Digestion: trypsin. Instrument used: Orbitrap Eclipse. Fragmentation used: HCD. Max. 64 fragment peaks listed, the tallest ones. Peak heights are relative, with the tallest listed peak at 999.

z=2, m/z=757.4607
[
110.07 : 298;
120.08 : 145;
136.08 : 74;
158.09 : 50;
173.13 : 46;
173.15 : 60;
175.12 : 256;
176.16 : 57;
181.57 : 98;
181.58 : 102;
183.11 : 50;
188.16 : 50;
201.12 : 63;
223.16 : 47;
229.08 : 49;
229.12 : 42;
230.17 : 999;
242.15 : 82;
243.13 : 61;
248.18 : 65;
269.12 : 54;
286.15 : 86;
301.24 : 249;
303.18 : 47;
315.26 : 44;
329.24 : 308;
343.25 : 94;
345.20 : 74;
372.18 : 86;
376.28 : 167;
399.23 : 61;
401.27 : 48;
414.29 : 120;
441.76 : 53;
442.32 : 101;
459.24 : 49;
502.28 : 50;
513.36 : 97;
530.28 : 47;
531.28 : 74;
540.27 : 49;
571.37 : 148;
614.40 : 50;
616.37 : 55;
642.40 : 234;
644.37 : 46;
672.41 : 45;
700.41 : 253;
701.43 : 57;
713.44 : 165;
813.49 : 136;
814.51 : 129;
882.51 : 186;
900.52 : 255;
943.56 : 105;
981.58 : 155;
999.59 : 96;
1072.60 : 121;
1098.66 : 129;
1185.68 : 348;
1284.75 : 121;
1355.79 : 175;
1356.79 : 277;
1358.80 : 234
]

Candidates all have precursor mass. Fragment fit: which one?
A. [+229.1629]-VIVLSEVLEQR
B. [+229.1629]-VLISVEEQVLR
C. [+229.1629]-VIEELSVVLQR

Candidate C.

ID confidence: very high
Labelled peaks: {"175.12": "y1 +R", "303.18": "y2 +Q", "614.40": "y5 +VVL", "701.43": "y6 +S", "814.51": "y7 +L", "943.56": "y8 +E", "1072.60": "y9 +E", "1185.68": "y10 +I", "329.24": "b1 +[+229.1629]-V", "442.32": "b2 +I", "571.37": "b3 +E", "700.41": "b4 +E", "813.49": "b5 +L", "900.52": "b6 +S", "999.59": "b7 +V", "1098.66": "b8 +V", "158.09": "y1-NH3", "286.15": "y2-NH3", "399.23": "y3-NH3", "882.51": "b6-H2O", "981.58": "b7-H2O", "301.24": "a1", "672.41": "a4", "173.13": "LS-CO internal", "183.11": "LS-H2O internal", "201.12": "LS internal", "242.15": "LQ internal", "243.13": "IE internal", "372.18": "IEE internal", "230.17": "whole tag"}